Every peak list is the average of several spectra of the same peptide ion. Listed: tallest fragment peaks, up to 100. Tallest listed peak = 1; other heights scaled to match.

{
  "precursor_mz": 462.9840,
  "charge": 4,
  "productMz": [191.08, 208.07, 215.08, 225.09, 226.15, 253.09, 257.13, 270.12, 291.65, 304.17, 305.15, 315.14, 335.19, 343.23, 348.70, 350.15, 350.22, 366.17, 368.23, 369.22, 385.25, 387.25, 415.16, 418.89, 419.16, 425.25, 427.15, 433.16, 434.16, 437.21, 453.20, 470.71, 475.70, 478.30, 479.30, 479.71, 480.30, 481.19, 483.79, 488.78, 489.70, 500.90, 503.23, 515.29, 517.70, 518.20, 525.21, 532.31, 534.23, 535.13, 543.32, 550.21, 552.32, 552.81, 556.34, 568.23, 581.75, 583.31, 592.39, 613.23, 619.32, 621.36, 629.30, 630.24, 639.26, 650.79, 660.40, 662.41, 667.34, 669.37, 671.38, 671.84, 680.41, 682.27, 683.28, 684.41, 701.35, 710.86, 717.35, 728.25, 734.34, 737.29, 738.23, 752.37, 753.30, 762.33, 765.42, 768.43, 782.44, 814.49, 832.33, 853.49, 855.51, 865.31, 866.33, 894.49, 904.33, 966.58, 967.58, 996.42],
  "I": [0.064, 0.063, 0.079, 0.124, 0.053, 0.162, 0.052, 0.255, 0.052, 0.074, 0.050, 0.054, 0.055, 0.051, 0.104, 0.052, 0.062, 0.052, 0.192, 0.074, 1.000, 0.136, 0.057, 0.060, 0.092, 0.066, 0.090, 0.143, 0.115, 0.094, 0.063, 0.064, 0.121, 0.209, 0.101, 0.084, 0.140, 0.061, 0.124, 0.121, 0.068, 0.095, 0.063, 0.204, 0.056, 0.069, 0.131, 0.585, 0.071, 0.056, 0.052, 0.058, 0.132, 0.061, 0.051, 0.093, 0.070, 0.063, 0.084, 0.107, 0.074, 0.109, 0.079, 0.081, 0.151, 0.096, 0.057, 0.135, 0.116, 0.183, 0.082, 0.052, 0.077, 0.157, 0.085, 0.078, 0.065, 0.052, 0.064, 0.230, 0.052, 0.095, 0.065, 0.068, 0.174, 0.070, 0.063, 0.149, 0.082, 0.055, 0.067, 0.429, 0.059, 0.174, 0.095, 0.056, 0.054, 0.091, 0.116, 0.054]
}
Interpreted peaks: {"y3": 385.25, "y4": 532.31, "y5": 669.37, "y5++": 335.19, "y6": 782.44, "y7": 853.49, "y8": 966.58, "y8++": 483.79, "y9++": 552.32, "y11++": 667.34, "y12++": 710.86, "b2": 315.14, "b8": 996.42, "b9++": 534.23, "y3-NH3": 368.23, "y4-NH3": 515.29, "y6-NH3": 765.42, "b5-H2O": 613.23, "b6-H2O": 728.25, "b7-H2O": 865.31, "b7-H2O++": 433.16, "b8-H2O++": 489.70, "b9-H2O++": 525.21, "b10-H2O++": 581.75, "b11-NH3++": 650.79, "internal DH-CO": 225.09, "internal DH": 253.09, "internal DHL": 366.17, "internal DHLA": 437.21, "internal DDHL": 481.19}
Ranked matches:
  QWNSDDHLALHFPIR: 0.99
Modified residues: none; Calculated mass: 1847.9067 Da; Intensity explained: 46%; Bond coverage: 10 of 14

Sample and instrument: Sample: Zea mays. For these spectra the fragmentation method was CID.